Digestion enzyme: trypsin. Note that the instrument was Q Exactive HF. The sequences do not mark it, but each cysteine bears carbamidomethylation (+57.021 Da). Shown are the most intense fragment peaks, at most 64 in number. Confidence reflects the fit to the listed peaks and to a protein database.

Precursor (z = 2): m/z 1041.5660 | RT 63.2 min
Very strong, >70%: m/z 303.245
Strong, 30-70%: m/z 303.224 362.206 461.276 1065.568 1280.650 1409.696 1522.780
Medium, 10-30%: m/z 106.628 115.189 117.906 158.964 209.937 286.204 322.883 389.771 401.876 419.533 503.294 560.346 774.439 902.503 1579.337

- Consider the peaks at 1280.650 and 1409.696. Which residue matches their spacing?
  The separation is 129.046, consistent with glutamate (E) at residue mass 129.043.

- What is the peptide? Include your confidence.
  VVYVVLESQYQSALSAAVR
Reliability: 99%

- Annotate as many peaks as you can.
  y5	503.294
y8	774.439
y9	902.503
y10	1065.568
y12	1280.650
y13	1409.696
y14	1522.780
b3	362.206
b4	461.276
b5	560.346